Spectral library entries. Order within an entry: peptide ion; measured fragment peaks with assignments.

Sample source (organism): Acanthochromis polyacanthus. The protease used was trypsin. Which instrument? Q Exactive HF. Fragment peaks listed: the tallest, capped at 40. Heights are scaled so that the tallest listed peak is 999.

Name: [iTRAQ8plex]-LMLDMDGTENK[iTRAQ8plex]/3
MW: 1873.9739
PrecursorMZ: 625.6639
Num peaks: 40
102.055 262 E immonium
104.053 837 M immonium
136.076 93
139.086 236
141.102 288
143.100 409
145.110 353
147.107 389
149.116 230
157.097 94
161.111 112
166.086 67
201.183 909
203.184 103
205.190 213
219.080 87 DM-CO internal
219.193 686
223.200 213
229.118 224 LD internal
247.074 257 DM internal
256.094 66
305.210 478 intact tag
330.148 78
360.160 108 MLD internal
362.102 69 DMD internal
376.250 77
390.299 70 a1
418.294 999 b1
451.316 659 y1
521.336 80 a2
549.335 677 b2
565.354 479 y2
651.398 83
662.420 225 b3
675.402 73
676.395 179 y3-H2O
694.399 260 y3
746.443 78
777.445 723 b4
1023.517 68 b6
Certainty: 99%